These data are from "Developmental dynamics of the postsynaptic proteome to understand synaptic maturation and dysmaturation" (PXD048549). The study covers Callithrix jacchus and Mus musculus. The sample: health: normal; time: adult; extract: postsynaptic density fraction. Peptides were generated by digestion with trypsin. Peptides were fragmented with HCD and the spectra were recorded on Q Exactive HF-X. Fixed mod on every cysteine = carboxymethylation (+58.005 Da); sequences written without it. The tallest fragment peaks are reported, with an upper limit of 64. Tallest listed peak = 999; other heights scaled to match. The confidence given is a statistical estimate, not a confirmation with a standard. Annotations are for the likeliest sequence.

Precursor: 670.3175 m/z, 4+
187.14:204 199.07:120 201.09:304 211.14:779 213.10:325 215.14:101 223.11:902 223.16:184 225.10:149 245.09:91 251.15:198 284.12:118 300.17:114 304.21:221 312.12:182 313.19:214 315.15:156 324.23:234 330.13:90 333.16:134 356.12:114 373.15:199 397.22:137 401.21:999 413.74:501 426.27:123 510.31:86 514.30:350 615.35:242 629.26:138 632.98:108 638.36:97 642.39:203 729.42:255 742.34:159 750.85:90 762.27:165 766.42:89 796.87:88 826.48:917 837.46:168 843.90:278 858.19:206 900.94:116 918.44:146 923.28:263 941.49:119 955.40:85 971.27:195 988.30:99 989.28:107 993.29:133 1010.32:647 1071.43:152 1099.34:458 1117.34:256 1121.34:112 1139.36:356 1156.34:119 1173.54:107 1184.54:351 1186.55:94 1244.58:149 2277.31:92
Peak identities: 615.35 y5, 796.87 y13 2+, 225.10 b2, 629.26 b5, 955.40 b8-H2O
Potential peptides:
#1 SHFEQWGTLTDCVVMRDPNTKR [0.60]
Precursor neutral mass: 2677.241 Da